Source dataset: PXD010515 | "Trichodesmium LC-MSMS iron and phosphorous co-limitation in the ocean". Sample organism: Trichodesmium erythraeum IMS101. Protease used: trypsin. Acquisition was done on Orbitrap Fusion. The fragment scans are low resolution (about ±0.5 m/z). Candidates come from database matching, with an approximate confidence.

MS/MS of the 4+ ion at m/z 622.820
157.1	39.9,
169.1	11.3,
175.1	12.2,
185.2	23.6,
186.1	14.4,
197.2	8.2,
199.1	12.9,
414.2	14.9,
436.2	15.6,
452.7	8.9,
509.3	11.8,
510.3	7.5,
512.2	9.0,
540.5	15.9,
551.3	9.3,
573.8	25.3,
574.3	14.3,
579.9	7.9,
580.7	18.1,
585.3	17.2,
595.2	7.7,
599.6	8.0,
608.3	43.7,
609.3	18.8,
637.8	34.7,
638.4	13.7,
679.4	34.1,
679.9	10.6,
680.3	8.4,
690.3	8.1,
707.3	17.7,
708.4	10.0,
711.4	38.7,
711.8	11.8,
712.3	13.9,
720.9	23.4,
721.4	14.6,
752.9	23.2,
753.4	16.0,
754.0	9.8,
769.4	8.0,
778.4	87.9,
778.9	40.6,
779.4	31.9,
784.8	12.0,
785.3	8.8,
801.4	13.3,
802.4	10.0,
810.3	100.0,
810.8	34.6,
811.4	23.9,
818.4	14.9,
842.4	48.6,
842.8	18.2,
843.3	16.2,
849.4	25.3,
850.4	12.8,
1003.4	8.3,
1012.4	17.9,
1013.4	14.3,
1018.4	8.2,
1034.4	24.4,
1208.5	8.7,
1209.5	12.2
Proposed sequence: GGALTATTHEVGGKPVYAAVGDFNR 0.99
Molecular formula: C109H170N32O35
Theoretical neutral mass: 2487.2506 Da
Intensity explained: 35%
Backbone bonds with an ion: 10 of 24
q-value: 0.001
Stretches of unproven order: G1-H9, E10-K14, P15-V16, F23-N24
Fragment matches:
157.1: y1-H2O
175.1: y1
436.2: y3
551.3: y4
608.3: y5
609.3: y5 isotope
690.3: y6-NH3
707.3: y6
708.4: y6 isotope
778.4: y7
810.3: b9
849.4: y8
850.4: y8 isotope
1012.4: y9
1013.4: y9 isotope
1208.5: y11